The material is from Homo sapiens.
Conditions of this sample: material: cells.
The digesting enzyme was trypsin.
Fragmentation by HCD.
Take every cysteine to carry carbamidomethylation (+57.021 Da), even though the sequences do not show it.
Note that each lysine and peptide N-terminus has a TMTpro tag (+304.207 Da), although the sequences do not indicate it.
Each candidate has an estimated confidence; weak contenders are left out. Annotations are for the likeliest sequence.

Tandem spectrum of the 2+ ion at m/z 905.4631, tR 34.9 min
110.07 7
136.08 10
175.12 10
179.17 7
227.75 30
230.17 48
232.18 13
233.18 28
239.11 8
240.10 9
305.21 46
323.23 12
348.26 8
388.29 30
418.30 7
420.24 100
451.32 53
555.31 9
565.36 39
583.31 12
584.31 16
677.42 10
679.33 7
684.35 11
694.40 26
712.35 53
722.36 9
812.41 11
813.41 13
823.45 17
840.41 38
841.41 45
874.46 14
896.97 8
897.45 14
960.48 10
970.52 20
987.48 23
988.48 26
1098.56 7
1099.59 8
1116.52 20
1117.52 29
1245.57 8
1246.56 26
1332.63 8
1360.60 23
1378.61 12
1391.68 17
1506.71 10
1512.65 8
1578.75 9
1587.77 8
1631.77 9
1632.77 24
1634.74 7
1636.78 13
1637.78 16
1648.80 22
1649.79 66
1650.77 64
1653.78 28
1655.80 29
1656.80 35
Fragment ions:
451.32: y1 +K
565.36: y2 +N
694.40: y3 +E
823.45: y4 +E
970.52: y5 +F
420.24: b1 +D
583.31: b2 +Y
712.35: b3 +E
840.41: b4 +Q
987.48: b5 +F
1116.52: b6 +E
1245.57: b7 +E
555.31: a2
684.35: a3
812.41: a4
136.08: Y immonium
305.21: cleaved tag
988.48: b5 M+1
Top candidate: DYEQFEENK [firm, 99%]
Molecular formula: C68[13C]14H122N14[15N]4O27 | Theoretical neutral mass: 1808.9078 Da | Mass error: +2.1 ppm | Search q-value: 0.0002 | From protein: E3 ubiquitin-protein ligase MSL2 (MSL2, Q9HCI7) | Location: 86-94 | Species: Homo sapiens | Precursor neutral mass: 1808.912 Da | Stretches of unproven order: none